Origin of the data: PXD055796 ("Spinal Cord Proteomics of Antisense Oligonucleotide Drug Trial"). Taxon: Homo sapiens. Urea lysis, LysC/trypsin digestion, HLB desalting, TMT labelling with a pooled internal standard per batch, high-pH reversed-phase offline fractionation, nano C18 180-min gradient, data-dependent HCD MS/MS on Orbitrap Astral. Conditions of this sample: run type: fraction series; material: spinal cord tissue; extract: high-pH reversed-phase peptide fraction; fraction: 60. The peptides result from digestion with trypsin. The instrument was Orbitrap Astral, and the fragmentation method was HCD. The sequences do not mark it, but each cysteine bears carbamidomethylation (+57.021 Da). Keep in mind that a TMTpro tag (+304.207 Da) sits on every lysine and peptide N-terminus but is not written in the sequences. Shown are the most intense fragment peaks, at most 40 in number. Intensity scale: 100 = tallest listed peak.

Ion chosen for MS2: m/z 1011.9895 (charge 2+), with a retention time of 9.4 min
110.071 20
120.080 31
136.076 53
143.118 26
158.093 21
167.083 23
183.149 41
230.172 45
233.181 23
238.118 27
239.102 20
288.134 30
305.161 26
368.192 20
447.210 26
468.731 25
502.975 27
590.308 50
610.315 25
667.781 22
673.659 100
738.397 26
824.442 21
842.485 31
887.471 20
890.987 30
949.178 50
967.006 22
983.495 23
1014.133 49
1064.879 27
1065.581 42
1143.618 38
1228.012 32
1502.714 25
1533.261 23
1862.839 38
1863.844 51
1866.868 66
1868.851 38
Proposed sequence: SETNAETFTEWTFR 60%; none of these 40%
Peak identities: 120.080 (immonium F) | 158.093 (y1-NH3) | 305.161 (y2-NH3) | 1502.714 (y12)